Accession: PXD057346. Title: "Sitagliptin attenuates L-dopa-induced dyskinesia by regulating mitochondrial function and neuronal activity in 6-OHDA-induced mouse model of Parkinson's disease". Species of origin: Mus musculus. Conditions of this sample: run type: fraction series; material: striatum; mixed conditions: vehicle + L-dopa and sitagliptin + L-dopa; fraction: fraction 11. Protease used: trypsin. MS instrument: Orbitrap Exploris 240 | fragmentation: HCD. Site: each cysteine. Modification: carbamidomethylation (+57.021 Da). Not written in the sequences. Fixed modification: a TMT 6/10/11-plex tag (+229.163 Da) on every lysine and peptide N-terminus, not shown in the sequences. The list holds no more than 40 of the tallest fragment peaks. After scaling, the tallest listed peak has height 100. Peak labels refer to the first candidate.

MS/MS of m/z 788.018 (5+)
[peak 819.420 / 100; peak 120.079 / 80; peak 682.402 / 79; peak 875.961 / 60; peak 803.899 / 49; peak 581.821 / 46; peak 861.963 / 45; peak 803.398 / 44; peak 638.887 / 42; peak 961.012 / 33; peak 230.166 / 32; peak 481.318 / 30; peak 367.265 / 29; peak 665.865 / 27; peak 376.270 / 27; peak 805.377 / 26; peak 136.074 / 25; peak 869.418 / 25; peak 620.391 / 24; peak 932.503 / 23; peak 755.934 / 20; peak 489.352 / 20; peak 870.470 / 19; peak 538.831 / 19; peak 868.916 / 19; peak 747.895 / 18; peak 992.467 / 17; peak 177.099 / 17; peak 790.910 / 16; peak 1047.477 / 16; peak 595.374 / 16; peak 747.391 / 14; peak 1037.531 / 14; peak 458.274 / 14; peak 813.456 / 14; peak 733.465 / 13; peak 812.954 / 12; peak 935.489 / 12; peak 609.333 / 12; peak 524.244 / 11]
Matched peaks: 120.08 -> Imm-F; 136.07 -> Imm-Y; 230.17 -> tag ion; 367.27 -> y2²⁺; 376.27 -> y1; 458.27 -> b2; 481.32 -> y4²⁺; 538.83 -> y5²⁺; 581.82 -> b6²⁺; 595.37 -> y6²⁺; 638.89 -> y7²⁺; 665.87 -> b8²⁺; 682.40 -> y8²⁺; 747.39 -> b9²⁺; 747.90 -> b9²⁺ iso1; 755.93 -> y9²⁺; 790.91 -> b10²⁺; 805.38 -> b5; 812.95 -> y10²⁺; 813.46 -> y10²⁺ iso1; 819.42 -> b11²⁺; 861.96 -> y11-NH3²⁺; 870.47 -> y11²⁺; 875.96 -> b12²⁺; 932.50 -> b13²⁺; 961.01 -> b14²⁺
Candidate peptides:
- LDTMDKPAYSGLLGFEDNFSSLDLDKK | very strong, 99%
Modified residues: only the fixed ones | Elemental formula: C166[13C]16H287N35[15N]4O54S | Calculated mass: 3935.1049 Da | Matched intensity: 75% | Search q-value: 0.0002 | From protein: Inositol polyphosphate 5-phosphatase OCRL (Ocrl, Q6NVF0) | Residues: 136-162 | Precursor neutral mass: 3935.054 Da | Residues the ladder does not order: L1-D2, T3-D5, P7-A8, F15-E16, L24-D25